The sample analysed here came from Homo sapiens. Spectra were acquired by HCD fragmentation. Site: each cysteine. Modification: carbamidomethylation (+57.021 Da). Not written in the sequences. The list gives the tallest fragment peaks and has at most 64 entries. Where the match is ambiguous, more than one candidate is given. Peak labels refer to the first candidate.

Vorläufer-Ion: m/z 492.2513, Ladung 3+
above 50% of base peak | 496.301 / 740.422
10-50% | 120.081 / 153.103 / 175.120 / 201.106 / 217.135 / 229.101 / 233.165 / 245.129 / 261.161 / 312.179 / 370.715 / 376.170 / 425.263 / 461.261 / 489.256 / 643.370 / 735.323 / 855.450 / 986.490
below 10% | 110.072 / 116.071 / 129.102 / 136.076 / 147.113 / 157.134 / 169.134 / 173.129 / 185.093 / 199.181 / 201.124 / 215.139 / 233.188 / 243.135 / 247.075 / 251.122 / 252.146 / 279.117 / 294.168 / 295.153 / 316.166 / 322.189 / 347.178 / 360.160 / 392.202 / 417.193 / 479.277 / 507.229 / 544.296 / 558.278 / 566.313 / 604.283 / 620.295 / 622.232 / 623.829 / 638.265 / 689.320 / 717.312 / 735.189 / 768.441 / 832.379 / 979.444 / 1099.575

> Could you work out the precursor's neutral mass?
1473.732 Da. Working: subtract the proton mass 1.00728 from the m/z, then multiply by 3.

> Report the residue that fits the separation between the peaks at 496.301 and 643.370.
For a gap of 147.069, the match is phenylalanine (F), with residue mass 147.068.

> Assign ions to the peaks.
ion	m/z
y4	496.30
y6	740.42
immonium F	120.08
y3	425.26
y5	643.37
b6	735.32
a2	201.11
b2	229.10
b3	376.17
int(FL-CO)	233.17
y1	175.12
y2	312.18
int(PF-CO)	217.14
int(FL)	261.16
b4	489.26
y6++	370.72
int(PF)	245.13
y7	855.45
y8	986.49
a4	461.26
int(FLMD)	507.23
b5	620.30
int(MF)	279.12
int(PFA)	316.17
int(MFL)	392.20
int(MF-CO)	251.12
immonium H	110.07
int(LMD)	360.16
b6-H2O	717.31
int(MD)	247.08
y4-NH3	479.28
y2-NH3	295.15
y2-H2O	294.17
b8	979.44
y9	1099.58
b7	832.38
y5++	322.19
int(PFAIH)	566.31
y10++	623.83

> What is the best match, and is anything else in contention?
PMFLMDPFAIHR (99%)

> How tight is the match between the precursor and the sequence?
Error in ppm: +4.0 (calculated m/z 492.2493).

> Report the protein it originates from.
Myeloid leukemia factor 2 (MLF2, Q15773), residues 13 to 24.